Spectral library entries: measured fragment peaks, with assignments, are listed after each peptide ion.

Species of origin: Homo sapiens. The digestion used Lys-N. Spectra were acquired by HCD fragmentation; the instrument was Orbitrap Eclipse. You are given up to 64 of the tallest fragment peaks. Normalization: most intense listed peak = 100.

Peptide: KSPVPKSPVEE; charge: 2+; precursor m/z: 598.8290
129.102 100
130.050 11 y1-H2O
136.075 14
147.076 37
169.133 23
197.128 15
198.124 11 b2-H2O
216.135 12 b2
226.155 12
227.102 14
229.028 17
244.128 69
259.092 14 y2-H2O
303.146 11
412.249 7 b4
461.236 8
473.222 13 y4
477.244 9
504.757 7
523.766 9
531.268 8
531.771 13
532.282 24
537.270 13
542.303 34
545.776 21
546.280 34
560.262 12 y5
566.300 11
566.638 14
566.971 20
570.404 15
575.963 31
576.305 26
576.633 12
630.324 13
630.659 20
638.350 13
648.987 10
649.660 32
663.339 7
663.666 15
672.339 35
672.667 62
673.000 33
678.343 19
678.672 49
707.046 8
716.370 10
729.400 9
730.395 11
785.402 86 y7
795.426 8
862.945 8
863.443 11
863.954 15
884.453 8
923.451 7
924.449 11
925.456 15
981.523 37 y9
1008.507 11
1027.541 12
1068.559 22 y10
ID confidence: near certain, 99%

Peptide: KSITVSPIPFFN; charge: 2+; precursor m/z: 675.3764
120.081 76 F immonium
120.560 8
125.176 7
129.102 30
133.061 23 y1
136.076 13
217.133 29 int. PF-CO
229.010 10
229.041 27
245.129 41 int. PF
263.101 9 y2-NH3
272.739 6
280.129 43 y2
284.426 6
332.637 6
392.196 16 int. PFF
467.123 7
507.220 18 y4-NH3
511.324 12 b5-H2O
524.253 39 y4
525.250 9
529.334 19 b5
598.355 7 b6-H2O
616.363 14 b6
638.335 7
646.935 7
713.418 11 b7
808.492 12 b8-H2O
826.500 100 b8
827.492 15
831.986 7
860.490 9
1052.605 9 b10-H2O
1070.628 28 b10
ID confidence: near certain, 99%